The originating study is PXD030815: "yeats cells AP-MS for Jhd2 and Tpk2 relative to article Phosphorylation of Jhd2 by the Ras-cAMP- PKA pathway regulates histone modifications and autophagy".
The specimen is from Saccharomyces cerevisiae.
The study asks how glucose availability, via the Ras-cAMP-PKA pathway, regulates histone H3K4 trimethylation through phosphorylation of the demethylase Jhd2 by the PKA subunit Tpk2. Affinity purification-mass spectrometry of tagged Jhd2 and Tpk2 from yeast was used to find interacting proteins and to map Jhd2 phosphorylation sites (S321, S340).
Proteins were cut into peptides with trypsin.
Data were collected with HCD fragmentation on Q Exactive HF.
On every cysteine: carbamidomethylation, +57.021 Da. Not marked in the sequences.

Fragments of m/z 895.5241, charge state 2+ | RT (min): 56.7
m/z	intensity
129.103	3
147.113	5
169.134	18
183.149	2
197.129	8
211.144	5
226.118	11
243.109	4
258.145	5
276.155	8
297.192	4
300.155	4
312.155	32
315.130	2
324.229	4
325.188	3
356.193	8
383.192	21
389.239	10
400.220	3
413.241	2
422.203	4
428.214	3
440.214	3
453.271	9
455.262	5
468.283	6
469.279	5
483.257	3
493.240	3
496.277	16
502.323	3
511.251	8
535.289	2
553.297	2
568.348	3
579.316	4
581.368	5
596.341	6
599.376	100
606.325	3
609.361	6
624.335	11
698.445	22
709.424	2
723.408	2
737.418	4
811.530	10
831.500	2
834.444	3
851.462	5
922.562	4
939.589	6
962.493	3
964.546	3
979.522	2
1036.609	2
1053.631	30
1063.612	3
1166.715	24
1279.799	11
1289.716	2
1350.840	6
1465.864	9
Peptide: GAPVDALINQIVPLLEK (99%)
Chemical formula: C82H140N20O24
Mass error: -0.7 ppm
Bonds covered: 15 of 16
From protein: 6-phosphogluconate dehydrogenase, decarboxylating 1 (GND1, P38720)
Measured neutral mass: 1789.034 Da
Cleavage: one end was not made by the enzyme
Residues whose order the peaks leave open: G1-A2
Marked peaks:
y1-H2O 129.103
y1 147.113
internal-PV-CO 169.134
internal-PL-CO 183.149
internal-PV 197.129
internal-PL 211.144
b3 226.118
internal-NQ 243.109
y2-H2O 258.145
y2 276.155
a4 297.192
internal-DAL 300.155
internal-PVD 312.155
internal-PLL 324.229
b4 325.188
internal-INQ 356.193
internal-APVD 383.192
y3 389.239
internal-DALI 413.241
b5-H2O 422.203
b5 440.214
internal-PLLE 453.271
internal-NQIV 455.262
internal-LINQ 469.279
a6 483.257
b6-H2O 493.240
internal-PVDAL 496.277
y4 502.323
b6 511.251
y5-H2O 581.368
a7 596.341
y5 599.376
b7-H2O 606.325
internal-PVDALI 609.361
b7 624.335
y6 698.445
a8 709.424
b8 737.418
y7 811.530
y15^2 831.500
b9 851.462
y8-NH3 922.562
y8 939.589
b10-NH3 962.493
b10 979.522
y9-NH3 1036.609
y9 1053.631
y10 1166.715
y11 1279.799
y12 1350.840
y13 1465.864